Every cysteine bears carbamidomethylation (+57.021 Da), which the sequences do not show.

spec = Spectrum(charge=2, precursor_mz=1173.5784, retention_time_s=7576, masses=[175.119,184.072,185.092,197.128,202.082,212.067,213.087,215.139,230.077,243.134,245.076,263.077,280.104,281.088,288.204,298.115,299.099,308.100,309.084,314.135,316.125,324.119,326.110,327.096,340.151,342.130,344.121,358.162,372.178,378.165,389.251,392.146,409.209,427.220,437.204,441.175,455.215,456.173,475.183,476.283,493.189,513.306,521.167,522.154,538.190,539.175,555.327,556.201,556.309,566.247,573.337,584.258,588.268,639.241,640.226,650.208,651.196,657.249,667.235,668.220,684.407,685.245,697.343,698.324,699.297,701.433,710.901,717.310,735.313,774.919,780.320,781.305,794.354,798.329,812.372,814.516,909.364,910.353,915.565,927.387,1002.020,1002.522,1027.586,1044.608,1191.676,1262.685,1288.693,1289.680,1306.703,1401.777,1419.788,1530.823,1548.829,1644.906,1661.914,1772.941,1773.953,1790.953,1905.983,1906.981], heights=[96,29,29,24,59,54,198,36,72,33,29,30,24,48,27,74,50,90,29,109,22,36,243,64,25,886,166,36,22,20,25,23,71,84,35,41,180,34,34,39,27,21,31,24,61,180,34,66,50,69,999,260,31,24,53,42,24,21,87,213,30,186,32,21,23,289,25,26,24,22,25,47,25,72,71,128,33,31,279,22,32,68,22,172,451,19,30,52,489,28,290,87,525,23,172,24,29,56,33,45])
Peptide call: NS(fo)NPDEIEIDFETLKPSTLR (leaning); alternatively (fo)-NSNPDEIEIDFETLKPSTLR (doubtful)
Protein match: Bromodomain-containing protein 4 (BRD4, O60885) | Position in protein: 646-665 | Neutral mass: 2345.142 Da
Matched peaks (first sequence):
ion	m/z
y1	175.119
PS internal	185.092
TL-H2O internal	197.128
a2	202.082
b2-H2O	212.067
PD internal	213.087
TL internal	215.139
b2	230.077
EI internal	243.134
DE internal	245.076
y2	288.204
a3	316.125
PDE-H2O internal	324.119
b3-H2O	326.110
b3-NH3	327.096
DEI-H2O internal	340.151
PDE internal	342.130
b3	344.121
DEI internal	358.162
EIE internal	372.178
FET internal	378.165
y3	389.251
DFE internal	392.146
b4	441.175
PDEI internal	455.215
NPDE internal	456.173
y4	476.283
b5-H2O	538.190
b5-NH3	539.175
y5-H2O	555.327
b5	556.201
y5-NH3	556.309
y5	573.337
PDEIE internal	584.258
a6	657.249
b6-H2O	667.235
b6-NH3	668.220
y6-NH3	684.407
b6	685.245
PDEIEI internal	697.343
y6	701.433
y13²⁺	774.919
b7-H2O	780.320
b7-NH3	781.305
b7	798.329
y7	814.516
b8-H2O	909.364
b8-NH3	910.353
y8	915.565
y17²⁺	1002.020
y17²⁺ 13C	1002.522
y9-NH3	1027.586
y9	1044.608
y10	1191.676
y11-H2O	1288.693
y11-NH3	1289.680
y11	1306.703
y12-H2O	1401.777
y12	1419.788
y13-H2O	1530.823
y13	1548.829
y14	1661.914
y15-H2O	1772.941
y15-H2O 13C	1773.953
y15	1790.953
y16	1905.983
y16 13C	1906.981

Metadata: The biological material was derived from Homo sapiens. Conditions of this sample: strain: HEK293T; material: Myc-BRD4 immunoprecipitate gel band; genotype: overexpression of Myc-BRD4. Digestion of the proteins employed trypsin. Fragmentation was carried out by HCD, with Orbitrap Fusion Lumos as the instrument.